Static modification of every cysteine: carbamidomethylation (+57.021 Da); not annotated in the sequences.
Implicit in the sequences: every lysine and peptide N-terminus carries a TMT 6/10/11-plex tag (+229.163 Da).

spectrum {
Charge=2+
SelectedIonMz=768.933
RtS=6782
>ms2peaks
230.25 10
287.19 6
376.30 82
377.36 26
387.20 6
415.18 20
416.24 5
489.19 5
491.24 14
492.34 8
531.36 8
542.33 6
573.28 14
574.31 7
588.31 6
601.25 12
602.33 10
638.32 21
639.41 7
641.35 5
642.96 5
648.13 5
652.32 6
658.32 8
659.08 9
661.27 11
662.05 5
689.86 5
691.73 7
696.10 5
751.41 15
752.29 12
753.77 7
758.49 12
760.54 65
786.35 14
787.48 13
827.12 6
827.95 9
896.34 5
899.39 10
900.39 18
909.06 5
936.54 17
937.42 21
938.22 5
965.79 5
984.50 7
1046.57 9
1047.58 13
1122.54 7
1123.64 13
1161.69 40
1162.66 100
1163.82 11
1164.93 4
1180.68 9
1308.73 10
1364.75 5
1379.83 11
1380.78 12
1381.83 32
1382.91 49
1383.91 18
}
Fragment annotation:
y2 +DK	491.24
y3 +F	638.32
y4 +L	751.41
y6 +GQ	936.54
y7 +W	1122.54
b1 +G	287.19
b2 +Q	415.18
b3 +W	601.25
b4 +G	658.32
b5 +Q	786.35
b6 +L	899.39
b7 +F	1046.57
b8 +D	1161.69
b4-NH3	641.35
a2	387.20
a3	573.28
y1 or y4 2+	376.30
b2 M+1	416.24
y3 M+1	639.41
Suggested sequence: GQWGQLFDK
Confidence in the match: near certain
Modifications: only the fixed ones
Molecular formula: C66[13C]8H111N15[15N]2O18
Theoretical neutral mass: 1535.8502 Da
Share of listed intensity explained: 33%
Cleavages seen: 8 of 8
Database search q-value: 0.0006
From protein: G-patch domain protein (PAPYR_7847, A0ABQ8UC12)
Protein's organism: Paratrimastix pyriformis
Neutral mass: 1535.851 Da

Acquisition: The sample material stems from Paratrimastix pyriformis. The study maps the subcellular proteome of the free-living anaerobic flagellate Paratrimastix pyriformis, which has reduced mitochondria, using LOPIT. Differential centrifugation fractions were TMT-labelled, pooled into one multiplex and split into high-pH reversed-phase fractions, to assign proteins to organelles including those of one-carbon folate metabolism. Sample details: material: cells; tmt channels: differential centrifugation subcellular fractions (LOPIT). Digestion of the proteins employed trypsin. The instrument was Orbitrap Fusion, and the fragmentation method was CID. Fragments were measured at unit resolution, so match them within 0.5 m/z.